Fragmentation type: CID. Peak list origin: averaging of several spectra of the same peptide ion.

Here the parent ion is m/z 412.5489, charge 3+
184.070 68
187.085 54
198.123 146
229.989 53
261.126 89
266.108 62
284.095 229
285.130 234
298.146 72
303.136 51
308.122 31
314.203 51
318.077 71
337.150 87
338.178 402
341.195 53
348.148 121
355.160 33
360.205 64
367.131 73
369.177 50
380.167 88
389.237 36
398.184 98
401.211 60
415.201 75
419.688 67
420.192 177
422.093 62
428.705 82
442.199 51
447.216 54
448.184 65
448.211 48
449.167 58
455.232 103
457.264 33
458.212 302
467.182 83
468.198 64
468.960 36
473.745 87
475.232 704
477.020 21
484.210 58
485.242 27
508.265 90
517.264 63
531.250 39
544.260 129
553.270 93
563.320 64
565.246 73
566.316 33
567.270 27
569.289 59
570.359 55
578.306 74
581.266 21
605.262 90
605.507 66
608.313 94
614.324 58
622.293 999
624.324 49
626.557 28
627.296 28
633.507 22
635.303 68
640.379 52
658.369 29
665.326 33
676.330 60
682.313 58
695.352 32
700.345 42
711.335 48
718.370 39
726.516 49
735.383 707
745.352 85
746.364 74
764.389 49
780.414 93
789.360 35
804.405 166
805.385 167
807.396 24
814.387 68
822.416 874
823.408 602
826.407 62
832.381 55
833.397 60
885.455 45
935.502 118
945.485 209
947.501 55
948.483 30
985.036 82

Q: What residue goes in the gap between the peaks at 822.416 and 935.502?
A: The spacing of 113.086 matches leucine or isoleucine (L/I), whose residue mass is 113.084.

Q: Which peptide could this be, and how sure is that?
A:
  WNISLFHYR (confident)

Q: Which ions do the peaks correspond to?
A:
  338.178 y2
  475.232 y3
  622.293 y4
  735.383 y5
  822.416 y6
  935.502 y7
  614.324 b5
  531.250 b8 2+
  458.212 y3-NH3
  605.262 y4-NH3
  303.136 y4-NH3 2+
  718.370 y5-NH3
  804.405 y6-H2O
  805.385 y6-NH3
  284.095 b2-NH3
  484.210 b4-NH3
  285.130 internal FH
  314.203 internal ISL
  485.242 internal SLFH
  823.408 y6 iso1

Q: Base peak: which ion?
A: m/z 622.293 is labelled y4, which refers to the last 4 residues (FHYR), charge 1+.

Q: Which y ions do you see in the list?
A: y2, y3, y4, y5, y6 and y7.